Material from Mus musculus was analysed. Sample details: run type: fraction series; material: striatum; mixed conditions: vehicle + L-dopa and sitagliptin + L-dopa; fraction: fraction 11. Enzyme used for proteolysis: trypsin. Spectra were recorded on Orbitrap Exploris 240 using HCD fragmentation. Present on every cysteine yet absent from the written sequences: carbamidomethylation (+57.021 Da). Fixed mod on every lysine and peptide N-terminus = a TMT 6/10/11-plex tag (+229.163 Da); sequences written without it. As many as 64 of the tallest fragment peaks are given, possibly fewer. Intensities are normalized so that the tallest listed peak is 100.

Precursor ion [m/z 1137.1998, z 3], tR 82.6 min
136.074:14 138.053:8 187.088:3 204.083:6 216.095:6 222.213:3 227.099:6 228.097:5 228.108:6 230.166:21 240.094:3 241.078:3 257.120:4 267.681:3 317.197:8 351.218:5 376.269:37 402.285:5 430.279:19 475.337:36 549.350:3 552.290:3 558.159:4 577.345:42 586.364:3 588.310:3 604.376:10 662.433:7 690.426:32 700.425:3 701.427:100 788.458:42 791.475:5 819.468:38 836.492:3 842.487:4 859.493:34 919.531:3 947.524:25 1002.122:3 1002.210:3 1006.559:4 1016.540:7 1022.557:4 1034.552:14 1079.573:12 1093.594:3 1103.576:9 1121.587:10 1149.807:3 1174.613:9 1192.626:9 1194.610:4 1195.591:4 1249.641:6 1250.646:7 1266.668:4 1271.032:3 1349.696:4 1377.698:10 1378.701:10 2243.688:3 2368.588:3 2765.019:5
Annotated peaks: y1+ +K = 376.27, y2+ +V = 475.34, y3+ +E = 604.38, y4+ +P = 701.43, y4++ = 351.22, y5+ +S = 788.46, y6+ +A = 859.49, y7+ +Y = 1022.56, y8+ +G = 1079.57, y9+ +D = 1194.61, b1+ +S = 317.20, b2+ +L = 430.28, b3+ +F = 577.35, b4+ +L = 690.43, b5+ +E = 819.47, b6+ +Q = 947.52, b7+ +S = 1034.55, b8+ +S = 1121.59, b9+ +A = 1192.63, b10+ +G = 1249.64, b11+ +Q = 1377.70, y3-H2O+ = 586.36, b7-H2O+ = 1016.54, b8-H2O+ = 1103.58, b9-H2O+ = 1174.61, a2+ = 402.29, a3+ = 549.35, a4+ = 662.43, a5+ = 791.48, a6+ = 919.53, a7+ = 1006.56, a8+ = 1093.59, a11+ = 1349.70, QS internal = 216.10, PE internal = 227.10, AGQ internal = 257.12, immonium Y = 136.07, intact tag = 230.17, b10+ iso1 = 1250.65, b11+ iso1 = 1378.70
Candidate: SLFLEQSSAGQYTNSDEEDGYASPEVK
Probability correct: 99%
Competing matches: none found
Molecular formula: C142[13C]8H227N33[15N]2O55
Bond coverage: 20 of 26
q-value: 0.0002
Protein match: RIMS-binding protein 2 (Rimbp2, Q80U40)
Location: 706-732
Precursor neutral mass: 3408.578 Da